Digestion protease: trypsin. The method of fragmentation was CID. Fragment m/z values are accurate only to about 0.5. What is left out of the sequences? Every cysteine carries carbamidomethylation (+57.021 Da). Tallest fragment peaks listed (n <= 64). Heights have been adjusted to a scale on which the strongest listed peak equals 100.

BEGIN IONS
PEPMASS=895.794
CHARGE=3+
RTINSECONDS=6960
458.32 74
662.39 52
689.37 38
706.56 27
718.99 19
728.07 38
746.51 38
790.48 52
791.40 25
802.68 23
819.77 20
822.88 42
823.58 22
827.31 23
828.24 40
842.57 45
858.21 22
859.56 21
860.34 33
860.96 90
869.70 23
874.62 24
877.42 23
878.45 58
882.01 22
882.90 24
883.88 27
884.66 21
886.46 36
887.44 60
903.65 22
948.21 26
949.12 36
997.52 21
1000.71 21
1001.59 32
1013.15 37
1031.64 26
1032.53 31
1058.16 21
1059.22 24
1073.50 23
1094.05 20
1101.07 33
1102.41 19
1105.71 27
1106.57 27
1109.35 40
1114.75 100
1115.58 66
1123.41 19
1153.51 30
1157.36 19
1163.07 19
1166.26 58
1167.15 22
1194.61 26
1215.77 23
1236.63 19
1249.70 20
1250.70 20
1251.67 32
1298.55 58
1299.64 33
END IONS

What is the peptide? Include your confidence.
1) IAAVNADEHQSLGGQYQIQGFPTIK (very high)

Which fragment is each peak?
  458.32 y(4)
  662.39 y(6)
  718.99 y(13)^2
  746.51 b(15)^2
  790.48 y(7)
  791.40 y(7) M+1
  828.24 b(16)^2
  882.90 y(16)^2 or b(17)-18^2
  903.65 y(8)
  1031.64 y(9)
  1073.50 y(19)^2
  1105.71 b(21)-18^2
  1109.35 y(20)^2
  1114.75 b(21)^2
  1163.07 b(22)^2
  1166.26 y(21)^2
  1194.61 y(10)
  1215.77 y(22)^2
  1249.70 b(12)

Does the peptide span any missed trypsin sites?
Zero.

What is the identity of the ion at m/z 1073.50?
The ion observed at m/z 1073.50 is y(19)^2. It represents the last 19 residues (DEHQSLGGQYQIQGFPTIK), charge 2+.

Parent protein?
protein disulfide-isomerase (A0A8W8MXV3), residues 92 to 116; it is shared, with other genes numbering 4.

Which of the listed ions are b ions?
b12, b15, b16, b21 and b22.